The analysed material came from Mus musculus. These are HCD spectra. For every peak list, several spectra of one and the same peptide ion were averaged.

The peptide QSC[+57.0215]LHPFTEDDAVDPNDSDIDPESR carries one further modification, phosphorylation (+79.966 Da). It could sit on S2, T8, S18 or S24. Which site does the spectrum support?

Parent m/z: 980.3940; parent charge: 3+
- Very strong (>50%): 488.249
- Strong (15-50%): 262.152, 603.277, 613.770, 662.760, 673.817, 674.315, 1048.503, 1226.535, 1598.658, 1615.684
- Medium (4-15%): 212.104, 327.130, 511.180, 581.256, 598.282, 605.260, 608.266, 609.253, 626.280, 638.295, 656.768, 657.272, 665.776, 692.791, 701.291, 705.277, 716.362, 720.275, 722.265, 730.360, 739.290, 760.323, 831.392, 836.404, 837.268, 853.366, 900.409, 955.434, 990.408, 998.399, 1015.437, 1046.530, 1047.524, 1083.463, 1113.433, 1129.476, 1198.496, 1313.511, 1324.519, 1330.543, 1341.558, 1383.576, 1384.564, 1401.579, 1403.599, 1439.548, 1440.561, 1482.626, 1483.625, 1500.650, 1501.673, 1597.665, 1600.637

Position of the modification: S18. Written out: QSC[+57.0215]LHPFTEDDAVDPNDS[+79.9663]DIDPESR. Placement on S18 fits y(2) at 262.152, y(4) at 488.249 and y(5) at 603.277; placement on S24 does not. The ion evidence from y(11)++ at 662.760, y(11) at 1324.519 and b(14) at 1615.684 matches a modified S18 and not a modification on T8. Agreement with y(11)++ at 662.760, y(11) at 1324.519 and b(14) at 1615.684 is found for S18 but not for S2.

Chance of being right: 0.99
Fragment assignments:
y(2): 262.152
y(4): 488.249
y(5): 603.277
y(6): 716.362
y(7): 831.392
y(8): 998.399
y(9): 1113.433
y(11): 1324.519
y(11)++: 662.760
y(12): 1439.548
y(12)++: 720.275
b(5): 626.280
b(10)++: 608.266
b(11): 1330.543
b(11)++: 665.776
b(12): 1401.579
b(12)++: 701.291
b(13): 1500.650
b(14): 1615.684
y(8)-H3PO4: 900.409
y(9)-H3PO4: 1015.437
y(10)-H3PO4: 1129.476
y(11)-H3PO4: 1226.535
y(11)-H3PO4++: 613.770
y(12)-H3PO4: 1341.558
b(5)-NH3: 609.253
b(7)-NH3: 853.366
b(9)-NH3: 1083.463
b(10)-NH3: 1198.496
b(11)-NH3: 1313.511
b(11)-H2O++: 656.768
b(11)-NH3++: 657.272
b(12)-H2O: 1383.576
b(12)-NH3: 1384.564
b(12)-NH3++: 692.791
b(13)-H2O: 1482.626
b(13)-NH3: 1483.625
b(14)-H2O: 1597.665
b(14)-NH3: 1598.658
a(5): 598.282
int(PN): 212.104
int(DPN): 327.130
int(PFTEDD): 705.277
y(12) iso1: 1440.561
b(13) iso1: 1501.673